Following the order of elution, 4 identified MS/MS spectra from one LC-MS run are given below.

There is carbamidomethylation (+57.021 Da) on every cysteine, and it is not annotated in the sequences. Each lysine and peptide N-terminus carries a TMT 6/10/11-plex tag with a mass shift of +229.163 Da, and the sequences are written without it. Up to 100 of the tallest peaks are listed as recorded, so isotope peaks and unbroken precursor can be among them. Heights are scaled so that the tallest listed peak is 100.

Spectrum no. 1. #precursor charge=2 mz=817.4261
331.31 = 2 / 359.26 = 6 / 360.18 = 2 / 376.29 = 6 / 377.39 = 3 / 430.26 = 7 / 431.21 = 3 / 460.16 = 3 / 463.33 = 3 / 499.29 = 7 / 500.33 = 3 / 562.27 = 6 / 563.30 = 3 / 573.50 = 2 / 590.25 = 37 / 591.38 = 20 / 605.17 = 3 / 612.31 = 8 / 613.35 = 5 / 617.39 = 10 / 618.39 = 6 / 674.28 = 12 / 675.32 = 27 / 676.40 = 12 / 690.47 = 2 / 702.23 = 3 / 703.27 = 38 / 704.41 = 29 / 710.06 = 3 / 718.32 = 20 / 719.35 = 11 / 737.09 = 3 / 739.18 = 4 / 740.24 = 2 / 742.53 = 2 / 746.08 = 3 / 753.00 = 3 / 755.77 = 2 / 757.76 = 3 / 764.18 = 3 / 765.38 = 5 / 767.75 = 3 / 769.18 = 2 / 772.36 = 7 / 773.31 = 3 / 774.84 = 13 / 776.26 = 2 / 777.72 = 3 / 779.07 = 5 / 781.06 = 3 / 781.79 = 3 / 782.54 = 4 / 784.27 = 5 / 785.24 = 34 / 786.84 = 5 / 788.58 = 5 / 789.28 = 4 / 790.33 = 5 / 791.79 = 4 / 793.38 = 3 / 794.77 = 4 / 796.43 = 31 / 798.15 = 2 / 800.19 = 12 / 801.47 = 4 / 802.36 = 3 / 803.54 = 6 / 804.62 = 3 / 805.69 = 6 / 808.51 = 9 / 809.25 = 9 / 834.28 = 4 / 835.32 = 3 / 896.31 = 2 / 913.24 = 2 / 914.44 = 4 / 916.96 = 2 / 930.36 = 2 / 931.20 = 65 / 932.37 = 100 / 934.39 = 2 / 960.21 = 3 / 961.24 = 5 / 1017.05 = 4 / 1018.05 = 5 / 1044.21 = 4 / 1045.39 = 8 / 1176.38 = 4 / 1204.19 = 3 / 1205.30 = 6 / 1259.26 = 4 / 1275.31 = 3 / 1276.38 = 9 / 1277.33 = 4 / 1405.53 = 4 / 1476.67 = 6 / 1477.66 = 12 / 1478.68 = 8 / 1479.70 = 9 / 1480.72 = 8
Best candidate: EACIPCGPGSK (almost certain, 99%)
Molecular formula: C63[13C]8H118N16[15N]2O21S2
From protein: Endosome/lysosome-associated apoptosis and autophagy regulator family member 2 (ELAPOR2, A8MWY0)
Taxon: Homo sapiens
Peak labels: 376.29 y1, 430.26 b2, 431.21 b2 isotope, 463.33 y2, 562.27 a3, 590.25 b3, 617.39 y4, 674.28 y5, 675.32 a4, 703.27 b4, 800.19 b5, 808.51 prec-H2O++, 809.25 prec-NH3++, 834.28 y6, 914.44 y7-NH3, 931.20 y7, 932.37 a6, 960.21 b6

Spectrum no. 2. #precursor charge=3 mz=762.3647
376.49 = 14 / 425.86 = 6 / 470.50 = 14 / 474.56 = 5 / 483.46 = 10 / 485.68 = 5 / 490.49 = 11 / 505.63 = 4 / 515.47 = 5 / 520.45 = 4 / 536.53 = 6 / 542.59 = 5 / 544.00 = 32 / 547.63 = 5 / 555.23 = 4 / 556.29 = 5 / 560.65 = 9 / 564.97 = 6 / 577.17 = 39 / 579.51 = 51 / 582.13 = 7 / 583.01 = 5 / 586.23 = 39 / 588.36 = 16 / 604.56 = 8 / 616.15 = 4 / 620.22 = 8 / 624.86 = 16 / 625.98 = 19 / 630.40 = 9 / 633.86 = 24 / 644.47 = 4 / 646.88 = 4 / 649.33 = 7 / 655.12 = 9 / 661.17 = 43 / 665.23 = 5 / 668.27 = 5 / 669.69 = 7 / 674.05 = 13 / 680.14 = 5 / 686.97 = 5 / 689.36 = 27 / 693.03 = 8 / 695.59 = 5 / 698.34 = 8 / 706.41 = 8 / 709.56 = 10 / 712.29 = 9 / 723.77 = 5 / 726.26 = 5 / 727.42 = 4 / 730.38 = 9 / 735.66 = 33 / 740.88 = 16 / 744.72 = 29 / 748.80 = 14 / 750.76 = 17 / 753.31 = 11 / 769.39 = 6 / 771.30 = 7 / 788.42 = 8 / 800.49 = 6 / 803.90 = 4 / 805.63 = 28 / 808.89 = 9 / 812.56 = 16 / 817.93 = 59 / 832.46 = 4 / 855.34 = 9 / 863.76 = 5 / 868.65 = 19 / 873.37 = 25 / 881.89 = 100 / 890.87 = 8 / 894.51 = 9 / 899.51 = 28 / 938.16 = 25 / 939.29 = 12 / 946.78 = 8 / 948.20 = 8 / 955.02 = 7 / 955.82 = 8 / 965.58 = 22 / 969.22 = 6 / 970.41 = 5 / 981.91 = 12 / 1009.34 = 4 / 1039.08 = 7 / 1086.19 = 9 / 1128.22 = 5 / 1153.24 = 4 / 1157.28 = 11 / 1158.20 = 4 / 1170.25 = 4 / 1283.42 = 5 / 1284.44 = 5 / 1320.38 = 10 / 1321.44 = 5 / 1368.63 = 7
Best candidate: SGMYTVAM[Oxidation]AYCGSGNNK (almost certain, 99%)
Molecular formula: C90[13C]8H155N23[15N]2O31S3
From protein: 26S proteasome non-ATPase regulatory subunit 1 (PSMD1, Q99460)
Taxon: Homo sapiens
Peak labels: 376.49 y1, 483.46 y7++, 490.49 y2, 544.00 b8++, 564.97 y8++, 579.51 b9++, 604.56 y3, 644.47 y4-NH3, 661.17 b10++, 674.05 y10++, 709.56 y11++, 740.88 b11++, 805.63 y6, 868.65 b6, 955.82 b16++, 965.58 y7

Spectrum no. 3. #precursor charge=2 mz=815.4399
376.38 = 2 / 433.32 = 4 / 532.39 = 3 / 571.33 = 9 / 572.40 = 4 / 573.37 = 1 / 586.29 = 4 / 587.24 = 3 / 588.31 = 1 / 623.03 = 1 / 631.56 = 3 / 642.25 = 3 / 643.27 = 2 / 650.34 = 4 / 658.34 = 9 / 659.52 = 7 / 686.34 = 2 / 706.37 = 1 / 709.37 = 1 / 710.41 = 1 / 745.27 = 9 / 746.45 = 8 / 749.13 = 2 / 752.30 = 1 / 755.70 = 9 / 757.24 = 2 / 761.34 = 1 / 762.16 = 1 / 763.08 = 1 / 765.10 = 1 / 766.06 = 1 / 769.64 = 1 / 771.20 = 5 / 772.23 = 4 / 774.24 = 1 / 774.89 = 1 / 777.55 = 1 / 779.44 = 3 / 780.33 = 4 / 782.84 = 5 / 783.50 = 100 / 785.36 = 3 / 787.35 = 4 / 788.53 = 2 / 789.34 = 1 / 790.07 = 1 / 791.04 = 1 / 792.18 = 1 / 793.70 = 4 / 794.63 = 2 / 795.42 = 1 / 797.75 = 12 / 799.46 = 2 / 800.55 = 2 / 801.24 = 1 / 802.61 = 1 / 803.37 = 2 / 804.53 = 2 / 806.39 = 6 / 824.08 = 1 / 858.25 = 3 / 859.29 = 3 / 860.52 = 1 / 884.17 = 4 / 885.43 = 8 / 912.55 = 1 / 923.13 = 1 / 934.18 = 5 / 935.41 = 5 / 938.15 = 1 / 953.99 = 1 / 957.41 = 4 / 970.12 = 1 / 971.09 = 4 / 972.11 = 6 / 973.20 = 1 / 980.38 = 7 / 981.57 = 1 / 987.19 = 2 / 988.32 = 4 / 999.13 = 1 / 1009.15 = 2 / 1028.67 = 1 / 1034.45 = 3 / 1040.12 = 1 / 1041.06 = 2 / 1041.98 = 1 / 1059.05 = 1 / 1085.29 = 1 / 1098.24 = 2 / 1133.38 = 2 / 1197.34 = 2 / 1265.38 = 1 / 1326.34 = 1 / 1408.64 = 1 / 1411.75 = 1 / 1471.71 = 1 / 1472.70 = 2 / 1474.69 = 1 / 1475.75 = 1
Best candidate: AM[Oxidation]SDYWVVGK (highly likely, 90%)
Molecular formula: C69[13C]8H118N14[15N]2O20S
From protein: Vacuolar fusion protein CCZ1 homolog (CCZ1, P86791)
Taxon: Homo sapiens
Peak labels: 433.32 y2, 532.39 y3, 631.56 y4, 650.34 b4, 785.36 a5, 799.46 y5-H2O, 806.39 prec-H2O++

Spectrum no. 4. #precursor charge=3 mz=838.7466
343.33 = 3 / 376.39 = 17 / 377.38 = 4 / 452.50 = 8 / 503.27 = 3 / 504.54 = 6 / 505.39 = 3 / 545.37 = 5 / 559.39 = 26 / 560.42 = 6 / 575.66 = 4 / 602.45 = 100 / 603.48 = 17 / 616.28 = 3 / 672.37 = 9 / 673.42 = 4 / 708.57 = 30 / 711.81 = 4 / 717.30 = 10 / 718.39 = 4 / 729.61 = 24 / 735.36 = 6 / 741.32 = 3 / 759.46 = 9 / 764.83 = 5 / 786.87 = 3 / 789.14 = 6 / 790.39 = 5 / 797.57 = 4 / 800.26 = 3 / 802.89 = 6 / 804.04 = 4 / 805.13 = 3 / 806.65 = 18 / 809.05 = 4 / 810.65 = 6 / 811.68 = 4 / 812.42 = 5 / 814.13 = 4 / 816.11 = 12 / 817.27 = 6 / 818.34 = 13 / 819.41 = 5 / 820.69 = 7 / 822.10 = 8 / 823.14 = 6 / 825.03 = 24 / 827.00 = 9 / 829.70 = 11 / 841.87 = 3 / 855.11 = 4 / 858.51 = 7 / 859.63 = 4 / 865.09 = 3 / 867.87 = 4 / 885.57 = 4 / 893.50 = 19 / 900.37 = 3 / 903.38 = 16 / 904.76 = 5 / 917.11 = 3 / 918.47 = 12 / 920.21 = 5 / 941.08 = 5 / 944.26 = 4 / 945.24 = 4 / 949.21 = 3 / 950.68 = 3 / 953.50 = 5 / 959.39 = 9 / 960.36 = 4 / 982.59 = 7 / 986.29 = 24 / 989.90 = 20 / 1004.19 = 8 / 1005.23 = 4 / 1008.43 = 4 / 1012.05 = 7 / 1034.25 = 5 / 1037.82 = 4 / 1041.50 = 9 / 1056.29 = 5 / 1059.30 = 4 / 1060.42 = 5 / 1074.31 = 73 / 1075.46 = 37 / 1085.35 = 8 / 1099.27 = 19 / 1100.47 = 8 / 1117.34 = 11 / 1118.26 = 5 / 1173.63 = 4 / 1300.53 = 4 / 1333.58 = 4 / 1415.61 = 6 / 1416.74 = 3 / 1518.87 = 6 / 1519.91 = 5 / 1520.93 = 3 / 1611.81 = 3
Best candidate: GGAEGQPCLPGGDWPACAQK (almost certain, 99%)
Molecular formula: C102[13C]8H170N28[15N]2O33S2
From protein: Integrator complex assembly factor BRAT1 (BRAT1, Q6PJG6)
Taxon: Homo sapiens
Peak labels: 376.39 y1, 377.38 y1 isotope, 452.50 y6++, 708.57 y11++, 717.30 y4-H2O, 729.61 b6, 735.36 y4, 806.65 b14++ or y5, 893.50 y14++, 903.38 y6, 986.29 y16++ or b8, 1041.50 y17-H2O++, 1415.61 y11, 1416.74 y11 isotope, 1611.81 b14

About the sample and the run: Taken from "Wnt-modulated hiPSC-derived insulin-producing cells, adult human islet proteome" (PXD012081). Sample organism: Homo sapiens. The sample: run type: fraction series; material: hiPSC-derived pancreatic endocrine cells and adult pancreatic islets (mixed in TMT pool); extract: basic pH reversed-phase peptide fraction. Protease for the digest: trypsin. Spectra were recorded on Orbitrap Fusion using CID fragmentation. MS2 resolution: low (0.5 m/z tolerance).